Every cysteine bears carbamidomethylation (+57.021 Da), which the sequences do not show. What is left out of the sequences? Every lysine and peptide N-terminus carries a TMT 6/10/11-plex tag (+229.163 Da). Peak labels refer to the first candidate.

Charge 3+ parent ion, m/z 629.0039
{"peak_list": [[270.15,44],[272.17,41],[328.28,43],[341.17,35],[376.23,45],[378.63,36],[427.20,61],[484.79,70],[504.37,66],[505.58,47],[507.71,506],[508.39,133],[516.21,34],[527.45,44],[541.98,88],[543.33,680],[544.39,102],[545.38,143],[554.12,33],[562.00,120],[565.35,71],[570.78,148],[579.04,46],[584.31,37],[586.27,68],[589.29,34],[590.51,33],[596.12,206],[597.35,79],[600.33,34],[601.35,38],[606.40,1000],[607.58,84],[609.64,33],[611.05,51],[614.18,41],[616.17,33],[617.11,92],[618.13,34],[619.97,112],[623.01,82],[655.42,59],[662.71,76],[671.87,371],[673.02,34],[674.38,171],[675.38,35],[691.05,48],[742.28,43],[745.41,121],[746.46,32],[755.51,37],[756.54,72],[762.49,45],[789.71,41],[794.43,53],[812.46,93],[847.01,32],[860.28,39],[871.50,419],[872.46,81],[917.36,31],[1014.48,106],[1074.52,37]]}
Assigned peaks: 272.17 is y5²⁺ | 484.79 is b8²⁺ | 507.71 is y10²⁺ | 527.45 is b3 | 543.33 is y5 | 544.39 is y5+i | 562.00 is b10-H2O²⁺ | 565.35 is y11²⁺ | 570.78 is b10²⁺ | 584.31 is b4 | 606.40 is b11²⁺ | 623.01 is precursor-H2O³⁺ | 655.42 is b5 | 671.87 is b12²⁺ | 674.38 is y6 | 675.38 is y6+i | 745.41 is y7 | 746.46 is y7+i | 756.54 is b6 | 871.50 is b7 | 872.46 is b7+i | 917.36 is y9 | 1014.48 is y10
Peptide: ALIGATDPGDAMPGTIR
Confidence: near certain
Modifications: only the fixed ones | Mass error: -4.2 ppm | Matched intensity: 65% | Backbone bonds with an ion: 9 of 16 | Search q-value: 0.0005 | Protein match: Nucleoside diphosphate kinase (Nme3, A6HCY6) | Precursor neutral mass: 1883.990 Da

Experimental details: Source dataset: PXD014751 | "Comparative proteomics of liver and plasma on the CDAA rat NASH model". Organism of origin: Rattus norvegicus. Experimental condition: strain: Han Wistar (RjHan:WI); time: 12 weeks on diet; diet: CDAA and CSAA animals mixed in one TMT plex. The proteins underwent trypsin digestion. Fragmentation was carried out by CID, with Orbitrap Fusion Lumos as the instrument. MS2 resolution: low (0.5 m/z tolerance).